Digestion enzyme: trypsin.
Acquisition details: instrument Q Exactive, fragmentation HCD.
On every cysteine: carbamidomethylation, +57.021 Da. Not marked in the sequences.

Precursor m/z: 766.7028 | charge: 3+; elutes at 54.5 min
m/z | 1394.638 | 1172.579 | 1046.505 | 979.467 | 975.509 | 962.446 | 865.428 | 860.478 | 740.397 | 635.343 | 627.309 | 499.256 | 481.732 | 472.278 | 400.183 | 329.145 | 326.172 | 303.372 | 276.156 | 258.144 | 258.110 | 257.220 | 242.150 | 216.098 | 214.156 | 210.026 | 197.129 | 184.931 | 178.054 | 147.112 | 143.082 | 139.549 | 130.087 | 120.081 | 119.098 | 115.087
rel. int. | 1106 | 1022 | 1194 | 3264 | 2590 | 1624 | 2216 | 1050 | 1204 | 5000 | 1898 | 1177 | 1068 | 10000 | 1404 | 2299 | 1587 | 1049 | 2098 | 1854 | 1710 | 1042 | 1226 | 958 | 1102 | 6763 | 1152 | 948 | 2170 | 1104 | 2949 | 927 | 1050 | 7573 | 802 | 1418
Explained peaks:
147.112  y1+ +K
276.156  y2+ +E
472.278  y4+ +PV
635.343  y5+ +Y
865.428  y7+ +TE
979.467  y8+ +N
143.082  b2+ +AA
329.145  b4+ +AD
400.183  b5+ +A
499.256  b6+ +V
627.309  b7+ +Q
740.397  b8+ +I
1172.579  b13+
130.087  y1-NH3+
258.144  y2-H2O+
962.446  y8-NH3+
481.732  y8-NH3++
1394.638  y13-NH3+
115.087  a2+
197.129  int PV
214.156  int QI-CO
216.098  int NT
242.150  int QI
258.110  int AAD
326.172  int PVE
120.081  Imm-F
Sequences that fit: {"AAADAVQIFGGNGFNTEYPVEK": "high, 99%"}
Formula: C103H152N26O34 | Explained intensity: 76% | Bond coverage: 13 of 21 | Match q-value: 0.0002 | Neutral mass: 2297.087 Da | Residues whose order the peaks leave open: A3-D4, F9-G13, T16-E17, P19-V20